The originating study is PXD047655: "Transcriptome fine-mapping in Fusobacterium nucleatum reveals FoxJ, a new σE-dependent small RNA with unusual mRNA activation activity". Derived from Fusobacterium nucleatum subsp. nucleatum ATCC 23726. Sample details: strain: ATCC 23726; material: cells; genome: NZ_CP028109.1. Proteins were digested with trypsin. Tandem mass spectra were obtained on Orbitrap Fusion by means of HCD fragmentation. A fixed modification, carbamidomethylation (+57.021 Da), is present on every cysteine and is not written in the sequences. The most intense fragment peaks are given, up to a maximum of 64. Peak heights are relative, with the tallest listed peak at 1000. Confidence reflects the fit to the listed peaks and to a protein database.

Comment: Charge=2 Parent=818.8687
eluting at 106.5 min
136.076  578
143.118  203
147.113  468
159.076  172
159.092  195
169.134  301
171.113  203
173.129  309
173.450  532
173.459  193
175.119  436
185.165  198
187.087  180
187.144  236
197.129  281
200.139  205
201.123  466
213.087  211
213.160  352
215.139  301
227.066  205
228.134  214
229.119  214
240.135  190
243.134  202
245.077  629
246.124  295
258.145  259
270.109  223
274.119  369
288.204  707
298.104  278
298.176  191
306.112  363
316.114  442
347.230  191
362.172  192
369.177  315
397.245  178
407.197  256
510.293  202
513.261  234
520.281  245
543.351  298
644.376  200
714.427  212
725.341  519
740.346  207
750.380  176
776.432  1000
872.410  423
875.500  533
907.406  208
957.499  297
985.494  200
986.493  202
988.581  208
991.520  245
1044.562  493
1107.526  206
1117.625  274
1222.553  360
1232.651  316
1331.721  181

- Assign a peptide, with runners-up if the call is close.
  * EDAVDSLEEELMEK [0.99]

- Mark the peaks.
  b(2) at 245.077, y(1) at 147.113, b(3) at 316.114, y(10) at 1222.553, b(3)-H2O at 298.104, y(2)-H2O at 258.145, y(3) at 407.197, y(4) at 520.281, y(7) at 907.406, y(9) at 1107.526, b(2)-H2O at 227.066